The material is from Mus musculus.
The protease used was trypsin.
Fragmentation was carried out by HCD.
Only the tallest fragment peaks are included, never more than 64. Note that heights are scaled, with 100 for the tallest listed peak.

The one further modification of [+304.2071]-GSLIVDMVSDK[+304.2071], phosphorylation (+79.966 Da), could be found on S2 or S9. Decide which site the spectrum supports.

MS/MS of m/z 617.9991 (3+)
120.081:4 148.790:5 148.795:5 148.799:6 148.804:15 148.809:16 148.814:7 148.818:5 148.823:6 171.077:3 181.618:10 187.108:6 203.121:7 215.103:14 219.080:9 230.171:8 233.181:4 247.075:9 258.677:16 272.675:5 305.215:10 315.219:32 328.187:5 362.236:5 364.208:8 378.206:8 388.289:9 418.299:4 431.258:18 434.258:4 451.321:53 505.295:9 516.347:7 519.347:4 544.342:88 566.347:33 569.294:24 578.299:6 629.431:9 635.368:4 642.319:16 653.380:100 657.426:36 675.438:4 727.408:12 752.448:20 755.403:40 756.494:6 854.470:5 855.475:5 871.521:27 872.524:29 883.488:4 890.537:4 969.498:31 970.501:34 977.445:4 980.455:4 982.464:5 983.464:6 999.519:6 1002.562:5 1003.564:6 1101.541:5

The modified residue is S2: [+304.2071]-GS[+79.9663]LIVDMVSDK[+304.2071]. It is S2, and not S9, that fits y4 at 752.448, b4 at 755.403 and b6 at 969.498.

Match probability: 0.99
Peak assignments: 653.380 y3 | 544.342 b3-98 | 451.321 y1 | 755.403 b4 | 657.426 b4-98 | 970.501 b6 13C | 566.347 y2 | 969.498 b6 | 872.524 b6-98 13C | 871.521 b6-98 | 752.448 y4 | 431.258 b2-98 | 642.319 b3 | 215.103 internal VD | 727.408 a4 | 305.215 tag ion | 247.075 internal DM | 219.080 internal DM-28 | 187.108 internal VS | 756.494 b5-98 | 855.475 b5 13C | 328.187 internal IVD | 854.470 b5 | 362.236 b1 | 1002.562 b7-98 | 635.368 y3-18 | 883.488 y5